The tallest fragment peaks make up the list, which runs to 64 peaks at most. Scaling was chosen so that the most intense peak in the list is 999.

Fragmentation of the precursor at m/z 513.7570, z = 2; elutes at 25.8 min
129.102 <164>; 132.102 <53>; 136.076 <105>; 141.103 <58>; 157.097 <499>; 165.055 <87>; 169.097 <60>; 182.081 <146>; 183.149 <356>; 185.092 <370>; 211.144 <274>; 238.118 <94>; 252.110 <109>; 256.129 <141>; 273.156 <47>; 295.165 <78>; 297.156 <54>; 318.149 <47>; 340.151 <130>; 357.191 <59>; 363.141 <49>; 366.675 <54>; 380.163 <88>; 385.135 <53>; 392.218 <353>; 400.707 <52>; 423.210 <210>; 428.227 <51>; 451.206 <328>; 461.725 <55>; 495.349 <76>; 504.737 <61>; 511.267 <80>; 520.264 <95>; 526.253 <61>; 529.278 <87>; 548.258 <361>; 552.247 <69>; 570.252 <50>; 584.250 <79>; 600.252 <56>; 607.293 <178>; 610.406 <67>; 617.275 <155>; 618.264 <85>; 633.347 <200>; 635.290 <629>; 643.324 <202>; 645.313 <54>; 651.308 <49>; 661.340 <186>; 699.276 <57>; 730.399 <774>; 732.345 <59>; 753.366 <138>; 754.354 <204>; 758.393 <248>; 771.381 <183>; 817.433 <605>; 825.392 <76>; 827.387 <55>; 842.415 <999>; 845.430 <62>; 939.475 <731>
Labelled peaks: immonium Y at 136.076, int(PA-CO) at 141.103, a2 at 157.097, int(PA) at 169.097, y1 at 182.081, int(PI-CO) at 183.149, b2 at 185.092, int(PI) at 211.144, b3-H2O at 238.118, int(NH) at 252.110, b3 at 256.129, y2 at 295.165, int(PAQ) at 297.156, b6(2+) at 318.149, b7(2+) at 366.675, y3 at 392.218, int(AQNH) at 451.206, y8-NH3(2+) at 461.725, y4-H2O at 511.267, y4 at 529.278, int(PAQNH) at 548.258, a6 at 607.293, b6-H2O at 617.275, b6-NH3 at 618.264, b6 at 635.290, y5 at 643.324, int(PAQNHP) at 645.313, b7 at 732.345, y6-NH3 at 754.354, y6 at 771.381, a8 at 817.433, y7-NH3 at 825.392, y7 at 842.415, b8 at 845.430, y8 at 939.475
Assignment: SPAQNHPIY
Probability: 99%
Modified residues: none; Molecular formula: C46H67N13O14; Calculated monoisotopic mass: 1025.4930 Da; Error: +6.2 ppm; Explained intensity: 70%; Backbone bonds with an ion: 8 of 8; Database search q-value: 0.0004; Protein match: Protein transport protein Sec31A (SEC31A, O94979); Order not shown by the fragments: none

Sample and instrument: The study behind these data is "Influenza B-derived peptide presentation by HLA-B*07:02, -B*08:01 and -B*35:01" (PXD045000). Sampled organism(s): Homo sapiens. Cryomilled cell lysis, HLA-I immunoaffinity purification with W6/32, acid elution, RP-HPLC fractionation pooled into 9 pools, iRT peptides spiked; DDA LC-MS/MS on Q Exactive Plus. The sample: strain: C1R.B*35:01; material: B-lymphoblastoid cells; genotype: transfected with HLA-B*35:01; treatment: uninfected; extract: HLA class I peptides immunopurified with W6/32 antibody; fraction: pool 9. Sample preparation did not include digestion with a protease.